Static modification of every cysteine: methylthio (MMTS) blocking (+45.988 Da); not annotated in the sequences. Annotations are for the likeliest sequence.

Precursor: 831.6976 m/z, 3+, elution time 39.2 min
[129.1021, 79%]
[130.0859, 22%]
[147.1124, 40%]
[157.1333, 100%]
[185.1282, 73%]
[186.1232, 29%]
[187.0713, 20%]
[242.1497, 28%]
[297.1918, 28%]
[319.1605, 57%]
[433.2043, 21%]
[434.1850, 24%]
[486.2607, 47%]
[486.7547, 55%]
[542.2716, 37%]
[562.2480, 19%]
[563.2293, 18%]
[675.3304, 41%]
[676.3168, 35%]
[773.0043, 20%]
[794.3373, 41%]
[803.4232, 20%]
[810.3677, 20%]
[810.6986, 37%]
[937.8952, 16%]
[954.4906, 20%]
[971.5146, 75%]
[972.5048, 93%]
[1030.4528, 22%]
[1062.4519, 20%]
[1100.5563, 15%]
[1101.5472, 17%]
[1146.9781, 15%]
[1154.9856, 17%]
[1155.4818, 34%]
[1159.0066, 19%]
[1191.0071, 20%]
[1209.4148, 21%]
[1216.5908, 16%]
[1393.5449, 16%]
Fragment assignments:
147.1124	y1
319.1605	y3
433.2043	y4
562.2480	y5
675.3304	y6
803.4232	y7
971.5146	y9
486.2607	y9(2+)
1100.5563	y10
1154.9856	y21(2+)
185.1282	b2
242.1497	b3
1393.5449	b13
129.1021	y1-18
130.0859	y1-17
954.4906	y9-17
542.2716	y10-17(2+)
157.1333	a2
810.3677	p-64(3+)
186.1232	GK internal
187.0713	GE internal
297.1918	PAK internal
810.6986	p-64(3+) isotope
1155.4818	y21(2+) isotope
Hits:
* IAGEGKTDDM[Oxidation]DEDEPAKLENGDK (90%)
Modifications: oxidation on M10
Chemical formula: C100H161N27O45S
Theoretical neutral mass: 2492.0861 Da
Error: -6.0 ppm
Explained intensity: 66%
Backbone bonds with an ion: 10 of 22
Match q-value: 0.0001
Protein's organism: Marchantia polymorpha
Order not shown by the fragments: I1-A2, E4-D13, P15-A16, G21-D22

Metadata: The sample was sourced from Marchantia polymorpha. Proteolysis was carried out with trypsin. Instrument used: Orbitrap Exploris 480. Fragmentation used: HCD.